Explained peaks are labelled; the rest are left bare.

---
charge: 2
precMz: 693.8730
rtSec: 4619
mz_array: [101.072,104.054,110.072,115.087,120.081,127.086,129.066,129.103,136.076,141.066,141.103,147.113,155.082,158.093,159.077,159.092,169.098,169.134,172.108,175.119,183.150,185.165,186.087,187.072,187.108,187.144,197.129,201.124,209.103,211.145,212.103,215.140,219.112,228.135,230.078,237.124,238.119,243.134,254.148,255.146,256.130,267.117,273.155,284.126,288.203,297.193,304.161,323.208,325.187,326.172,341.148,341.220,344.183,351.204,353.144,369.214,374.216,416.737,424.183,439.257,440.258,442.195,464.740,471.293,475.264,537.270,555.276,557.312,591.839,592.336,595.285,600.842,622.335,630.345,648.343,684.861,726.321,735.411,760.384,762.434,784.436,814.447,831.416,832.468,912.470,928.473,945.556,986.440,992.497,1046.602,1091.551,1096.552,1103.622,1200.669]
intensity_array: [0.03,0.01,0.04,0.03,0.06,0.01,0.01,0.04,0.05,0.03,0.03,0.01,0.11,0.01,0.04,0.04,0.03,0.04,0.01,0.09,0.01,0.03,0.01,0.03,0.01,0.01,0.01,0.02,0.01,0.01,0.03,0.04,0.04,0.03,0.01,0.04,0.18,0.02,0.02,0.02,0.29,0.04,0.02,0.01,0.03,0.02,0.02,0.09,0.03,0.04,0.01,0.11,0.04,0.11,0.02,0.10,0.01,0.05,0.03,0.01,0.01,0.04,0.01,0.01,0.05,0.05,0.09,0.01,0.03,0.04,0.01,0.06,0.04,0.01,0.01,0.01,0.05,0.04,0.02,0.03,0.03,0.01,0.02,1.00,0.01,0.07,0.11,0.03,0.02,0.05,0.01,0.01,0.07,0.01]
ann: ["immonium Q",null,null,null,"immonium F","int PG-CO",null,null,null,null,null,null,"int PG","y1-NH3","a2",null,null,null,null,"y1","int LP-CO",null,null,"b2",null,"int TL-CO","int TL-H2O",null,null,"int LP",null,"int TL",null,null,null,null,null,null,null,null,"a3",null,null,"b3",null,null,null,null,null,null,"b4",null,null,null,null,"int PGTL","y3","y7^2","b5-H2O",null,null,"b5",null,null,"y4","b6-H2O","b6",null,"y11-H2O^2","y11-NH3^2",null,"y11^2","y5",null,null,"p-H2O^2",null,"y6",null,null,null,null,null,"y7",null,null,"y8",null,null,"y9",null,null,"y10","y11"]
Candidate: ADPGTLPLFTQAR
Match confidence: 0.99
Mods: none
Mass error: +0.8 ppm
Explained intensity: 60%
Backbone bonds with an ion: 10 of 12
Source protein: Penicillin-binding protein 1A (Pden_1816, A1B319)
Organism: Paracoccus denitrificans
Measured neutral mass: 1385.731 Da

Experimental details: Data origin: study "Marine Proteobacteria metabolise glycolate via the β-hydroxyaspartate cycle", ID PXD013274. Species: Paracoccus denitrificans PD1222. The peptides result from digestion with trypsin. The data come from Q Exactive.